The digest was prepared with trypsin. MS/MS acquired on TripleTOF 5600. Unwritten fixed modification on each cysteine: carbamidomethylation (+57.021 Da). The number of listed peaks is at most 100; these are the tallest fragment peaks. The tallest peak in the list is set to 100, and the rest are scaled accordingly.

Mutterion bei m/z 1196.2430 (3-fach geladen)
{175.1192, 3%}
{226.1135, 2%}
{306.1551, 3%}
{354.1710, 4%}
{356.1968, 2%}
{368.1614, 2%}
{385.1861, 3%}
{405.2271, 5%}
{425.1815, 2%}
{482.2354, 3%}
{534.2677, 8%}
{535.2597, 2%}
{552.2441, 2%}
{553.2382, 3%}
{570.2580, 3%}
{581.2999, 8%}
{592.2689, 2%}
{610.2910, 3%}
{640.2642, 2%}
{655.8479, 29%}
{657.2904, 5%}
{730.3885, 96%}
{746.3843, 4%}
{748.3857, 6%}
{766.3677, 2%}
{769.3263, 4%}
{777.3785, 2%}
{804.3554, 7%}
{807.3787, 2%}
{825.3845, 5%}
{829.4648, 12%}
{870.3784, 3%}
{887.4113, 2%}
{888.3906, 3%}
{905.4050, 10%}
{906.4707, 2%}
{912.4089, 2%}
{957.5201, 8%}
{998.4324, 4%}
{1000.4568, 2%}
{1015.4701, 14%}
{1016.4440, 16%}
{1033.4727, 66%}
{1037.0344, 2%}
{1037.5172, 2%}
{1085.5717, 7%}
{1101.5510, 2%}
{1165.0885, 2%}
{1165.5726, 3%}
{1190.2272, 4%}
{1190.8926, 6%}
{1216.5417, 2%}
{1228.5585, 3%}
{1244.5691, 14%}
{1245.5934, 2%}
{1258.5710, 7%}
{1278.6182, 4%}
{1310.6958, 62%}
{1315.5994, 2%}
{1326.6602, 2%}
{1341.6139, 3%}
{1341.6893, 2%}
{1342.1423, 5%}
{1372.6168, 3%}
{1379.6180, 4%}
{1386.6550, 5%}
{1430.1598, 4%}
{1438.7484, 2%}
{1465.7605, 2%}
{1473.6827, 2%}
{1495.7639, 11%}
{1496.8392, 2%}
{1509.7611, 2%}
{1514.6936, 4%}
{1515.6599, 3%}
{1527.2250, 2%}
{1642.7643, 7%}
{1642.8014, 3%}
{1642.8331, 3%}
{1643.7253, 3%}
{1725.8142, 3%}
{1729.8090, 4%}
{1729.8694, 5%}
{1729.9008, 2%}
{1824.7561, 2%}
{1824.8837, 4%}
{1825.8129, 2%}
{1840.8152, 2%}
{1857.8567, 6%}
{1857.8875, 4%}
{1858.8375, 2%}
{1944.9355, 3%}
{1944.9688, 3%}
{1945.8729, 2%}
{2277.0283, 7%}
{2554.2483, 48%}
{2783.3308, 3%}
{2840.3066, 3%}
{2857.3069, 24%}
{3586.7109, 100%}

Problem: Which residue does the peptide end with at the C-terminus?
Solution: R = arginine.

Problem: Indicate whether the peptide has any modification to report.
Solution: No, none.

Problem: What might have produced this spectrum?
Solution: QQQGQSFTQPQQQQSQSFGQPQQQVPVEVMR [99%]

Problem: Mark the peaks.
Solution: y1 175.1192; y2 306.1551; y3 405.2271; y4 534.2677; y6 730.3885; y7 829.4648; y8 957.5201; y9 1085.5717; y11 1310.6958; y11(2+) 655.8479; y12 1438.7484; y13 1495.7639; y13(2+) 748.3857; y14 1642.8331; y15 1729.8694; y17 1944.9688; y20(2+) 1165.0885; y22 2554.2483; y24 2783.3308; b3 385.1861; b5 570.2580; b6 657.2904; b7 804.3554; b8 905.4050; b9 1033.4727; b11 1258.5710; b12 1386.6550; b13 1514.6936; b14 1642.7643; b15 1729.8090; b16 1857.8567; b20 2277.0283; b25 2857.3069; b3-17 368.1614; b4-17 425.1815; b5-18 552.2441; b5-17 553.2382; b6-17 640.2642; b8-18 887.4113; b8-17 888.3906; b9-18 1015.4701; b9-17 1016.4440; b16-17 1840.8152; b25-17 2840.3066; precursor-18(3+) 1190.2272; precursor 3586.7109; QPQQ internal 482.2354; PQQQV internal 581.2999; PQQQQ internal 610.2910

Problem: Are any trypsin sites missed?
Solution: There are none.